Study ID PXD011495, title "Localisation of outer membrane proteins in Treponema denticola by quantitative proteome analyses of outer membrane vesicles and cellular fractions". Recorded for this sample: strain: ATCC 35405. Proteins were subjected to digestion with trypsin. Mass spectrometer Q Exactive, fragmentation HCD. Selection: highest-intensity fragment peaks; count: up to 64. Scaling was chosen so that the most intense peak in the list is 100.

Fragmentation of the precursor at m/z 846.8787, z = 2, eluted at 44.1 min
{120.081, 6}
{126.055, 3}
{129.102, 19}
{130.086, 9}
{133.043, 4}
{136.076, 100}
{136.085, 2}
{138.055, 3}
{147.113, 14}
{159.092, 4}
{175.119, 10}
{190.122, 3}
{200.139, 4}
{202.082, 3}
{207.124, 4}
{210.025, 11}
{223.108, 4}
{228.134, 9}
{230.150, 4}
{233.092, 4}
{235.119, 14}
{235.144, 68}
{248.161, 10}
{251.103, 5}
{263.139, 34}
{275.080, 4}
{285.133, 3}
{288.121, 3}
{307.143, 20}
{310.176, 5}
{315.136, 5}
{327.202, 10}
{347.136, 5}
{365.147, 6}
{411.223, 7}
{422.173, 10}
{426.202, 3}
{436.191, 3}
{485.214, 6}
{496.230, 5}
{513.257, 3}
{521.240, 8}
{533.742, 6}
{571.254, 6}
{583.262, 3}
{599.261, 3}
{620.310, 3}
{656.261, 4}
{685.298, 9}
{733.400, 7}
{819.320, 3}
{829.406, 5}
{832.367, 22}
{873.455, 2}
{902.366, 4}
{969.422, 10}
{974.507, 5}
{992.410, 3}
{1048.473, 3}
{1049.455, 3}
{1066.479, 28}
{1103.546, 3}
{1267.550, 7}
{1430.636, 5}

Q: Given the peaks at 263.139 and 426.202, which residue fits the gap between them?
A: The peaks are 163.063 apart, matching tyrosine (Y) with residue mass 163.063.

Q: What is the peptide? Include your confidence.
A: YVYSNPHFNC[Carbamidomethyl]YTK [99%]

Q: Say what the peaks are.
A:
mz,ion
147.113,y1
248.161,y2
411.223,y3
571.254,y4
685.298,y5
832.367,y6
969.422,y7
485.214,y7++
1066.479,y8
533.742,y8++
1267.550,y10
263.139,b2
426.202,b3
129.102,y1-H2O
130.086,y1-NH3
230.150,y2-H2O
1048.473,y8-H2O
1049.455,y8-NH3
235.144,a2
202.082,SN internal
207.124,PH-CO internal
223.108,YS-CO internal
233.092,YS-H2O internal
235.119,PH internal
251.103,YS internal
275.080,NC[Carbamidomethyl] internal
285.133,HF internal
347.136,YSN-H2O internal
365.147,YSN internal
436.191,SNPH internal
496.230,NPHF internal
656.261,PHFNC[Carbamidomethyl] internal
819.320,PHFNC[Carbamidomethyl]Y internal
120.081,Imm-F
133.043,Imm-C(cam)
136.076,Imm-Y